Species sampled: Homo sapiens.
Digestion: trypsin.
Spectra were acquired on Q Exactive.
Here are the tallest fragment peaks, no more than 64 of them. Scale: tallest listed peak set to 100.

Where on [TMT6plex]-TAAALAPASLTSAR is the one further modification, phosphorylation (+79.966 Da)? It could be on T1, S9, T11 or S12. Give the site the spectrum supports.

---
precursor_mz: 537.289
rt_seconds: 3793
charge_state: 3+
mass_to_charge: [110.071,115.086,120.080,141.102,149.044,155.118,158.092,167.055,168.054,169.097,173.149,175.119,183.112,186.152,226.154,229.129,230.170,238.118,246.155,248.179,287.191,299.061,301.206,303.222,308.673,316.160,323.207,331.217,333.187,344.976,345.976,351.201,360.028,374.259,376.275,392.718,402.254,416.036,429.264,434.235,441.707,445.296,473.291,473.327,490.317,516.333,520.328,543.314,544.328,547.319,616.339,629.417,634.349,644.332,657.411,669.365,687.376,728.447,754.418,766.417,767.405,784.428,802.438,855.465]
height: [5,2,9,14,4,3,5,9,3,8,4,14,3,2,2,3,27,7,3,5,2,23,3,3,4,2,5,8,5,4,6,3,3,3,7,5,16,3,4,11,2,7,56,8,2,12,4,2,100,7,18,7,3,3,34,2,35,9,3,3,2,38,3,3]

S9 is the modified position, so the peptide reads [TMT6plex]-TAAALAPAS[Phospho]LTSAR. The observation of y4 at 434.235 and y5 at 547.319 is consistent with S9 and inconsistent with T11. It is S9, and not S12, that fits y3 at 333.187, y4 at 434.235 and y5 at 547.319. Fits S9, not T1: b3 at 473.291, b4 at 544.328 and b5 at 657.411.

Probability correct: 0.99
Labelled peaks: 175.119 = y1, 246.155 = y2, 333.187 = y3, 434.235 = y4, 547.319 = y5, 441.707 = y8(2+), 331.217 = b1, 402.254 = b2, 473.291 = b3, 544.328 = b4, 657.411 = b5, 728.447 = b6, 158.092 = y1-17, 229.129 = y2-17, 316.160 = y3-17, 616.339 = y6-98, 308.673 = y6-98(2+), 687.376 = y7-98, 784.428 = y8-98, 392.718 = y8-98(2+), 855.465 = y9-98, 303.222 = a1, 374.259 = a2, 445.296 = a3, 516.333 = a4, 629.417 = a5, 141.102 = internal AP-28, 169.097 = internal AP, 230.170 = tag ion